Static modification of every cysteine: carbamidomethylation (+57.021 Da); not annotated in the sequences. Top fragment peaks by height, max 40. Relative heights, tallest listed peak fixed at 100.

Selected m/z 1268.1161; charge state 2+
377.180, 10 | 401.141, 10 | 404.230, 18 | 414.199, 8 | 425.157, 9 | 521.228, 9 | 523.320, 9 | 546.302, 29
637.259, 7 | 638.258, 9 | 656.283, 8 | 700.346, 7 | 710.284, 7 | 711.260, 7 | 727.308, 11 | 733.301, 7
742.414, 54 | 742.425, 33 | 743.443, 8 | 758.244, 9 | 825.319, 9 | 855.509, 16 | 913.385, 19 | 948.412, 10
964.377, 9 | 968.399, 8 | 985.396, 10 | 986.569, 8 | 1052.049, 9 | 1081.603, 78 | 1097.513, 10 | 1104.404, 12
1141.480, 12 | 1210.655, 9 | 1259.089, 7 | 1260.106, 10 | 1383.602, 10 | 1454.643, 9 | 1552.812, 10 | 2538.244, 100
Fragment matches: 404.23 y4, 546.30 y6, 742.43 y8, 855.51 y9, 1081.60 y11, 727.31 b7, 913.39 b8, 1097.51 b10, 1383.60 b13, 1454.64 b14, 638.26 b6-H2O, 710.28 b7-NH3, 414.20 ALND internal
Top candidate: SNAYYGAWALNDGAPELPVAASAAR, probability 0.90
Modifications: none; Molecular formula: C113H167N31O36; Precursor mass error: -0.5 ppm; Backbone bonds with an ion: 9 of 24; Residues the ladder does not order: S1-A7, A9-L10, N11-G13, P15-E16, P18-V19, S22-R25

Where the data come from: Sampled organism(s): Caulobacter vibrioides NA1000. Recorded for this sample: strain: NA1000; material: whole cells. The digesting enzyme was trypsin. Analysis was carried out on timsTOF Pro.